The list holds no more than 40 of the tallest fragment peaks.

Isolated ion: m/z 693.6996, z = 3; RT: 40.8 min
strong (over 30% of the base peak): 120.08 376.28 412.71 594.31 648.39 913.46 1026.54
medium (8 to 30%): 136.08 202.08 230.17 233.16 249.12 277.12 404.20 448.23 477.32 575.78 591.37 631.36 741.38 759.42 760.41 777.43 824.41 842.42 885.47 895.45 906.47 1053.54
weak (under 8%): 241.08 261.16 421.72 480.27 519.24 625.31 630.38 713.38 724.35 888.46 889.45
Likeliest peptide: [+229.1629]-SYNFTALFEEGNTK[+229.1629] 99%
Modifications: a TMT 6/10/11-plex tag on the N-terminus and a TMT 6/10/11-plex tag on K14 | Formula: C89[13C]8H145N19[15N]2O29 | Monoisotopic mass: 2078.0726 Da | Backbone bonds with an ion: 12 of 13 | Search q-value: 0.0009 | Source protein: TonB-dependent receptor (EU348_13120, A0A411DNY0) | Protein positions: 213-226 | Residues whose order the peaks leave open: S1-Y2
Peak identities:
immonium F 120.08
immonium Y 136.08
whole tag 230.17
int. LF-CO 233.16
int. FT 249.12
int. LF 261.16
int. FE 277.12
y1 376.28
y2 477.32
b2 480.27
y3 591.37
b3 594.31
y4-H2O 630.38
y4-NH3 631.36
y4 648.39
a4 713.38
b4-NH3 724.35
b4 741.38
y5-H2O 759.42
y5-NH3 760.41
y5 777.43
b5-H2O 824.41
b5 842.42
a6 885.47
y6-H2O 888.46
y6-NH3 889.45
b6-H2O 895.45
y6 906.47
b6 913.46
b7 1026.54
y7 1053.54

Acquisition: Organism: Chryseobacterium sp. P567. Sample conditions: strain: WX1; material: cells; time: 24 h; medium: doxycycline degradation medium. The digest was prepared with trypsin. The spectra come from Orbitrap Exploris 480, and fragmentation was by HCD.